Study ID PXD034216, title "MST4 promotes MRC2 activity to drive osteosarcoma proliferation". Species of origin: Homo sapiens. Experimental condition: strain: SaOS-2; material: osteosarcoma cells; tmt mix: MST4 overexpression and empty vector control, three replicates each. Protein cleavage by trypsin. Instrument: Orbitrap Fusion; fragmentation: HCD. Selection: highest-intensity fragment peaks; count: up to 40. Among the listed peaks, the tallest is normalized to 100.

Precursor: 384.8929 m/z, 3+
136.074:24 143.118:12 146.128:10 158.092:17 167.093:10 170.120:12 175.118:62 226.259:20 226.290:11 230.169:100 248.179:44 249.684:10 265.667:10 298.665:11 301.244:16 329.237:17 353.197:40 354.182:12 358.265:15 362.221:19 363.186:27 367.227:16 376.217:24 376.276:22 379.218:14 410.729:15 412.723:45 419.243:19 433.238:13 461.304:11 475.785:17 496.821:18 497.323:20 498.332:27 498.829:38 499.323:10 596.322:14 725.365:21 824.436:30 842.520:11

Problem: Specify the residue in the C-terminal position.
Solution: Arginine, R.

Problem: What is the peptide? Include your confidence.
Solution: [TMT6plex]-VVEH[Carbamidomethyl]NIR
Confidence: 90%
Not ruled out: none close

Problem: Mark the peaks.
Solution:
| m/z | ion |
|---|---|
| 175.12 | y(1) |
| 596.32 | y(4) |
| 298.67 | y(4)^2 |
| 725.37 | y(5) |
| 363.19 | y(5)^2 |
| 824.44 | y(6) |
| 412.72 | y(6)^2 |
| 329.24 | b(1) |
| 376.22 | b(4)^2 |
| 433.24 | b(5)^2 |
| 158.09 | y(1)-17 |
| 354.18 | y(5)-18^2 |
| 301.24 | a(1) |
| 379.22 | precursor-17^3 |
| 230.17 | whole tag |

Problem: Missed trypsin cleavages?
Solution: Missed cleavages: none.

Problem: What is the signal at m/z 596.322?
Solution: m/z 596.322 is y(4): the last 4 residues (HNIR), charge 1+.

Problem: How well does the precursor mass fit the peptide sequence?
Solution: A theoretical m/z of 384.8944 puts the error at -3.9 ppm.

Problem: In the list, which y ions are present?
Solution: y1, y4, y5 and y6.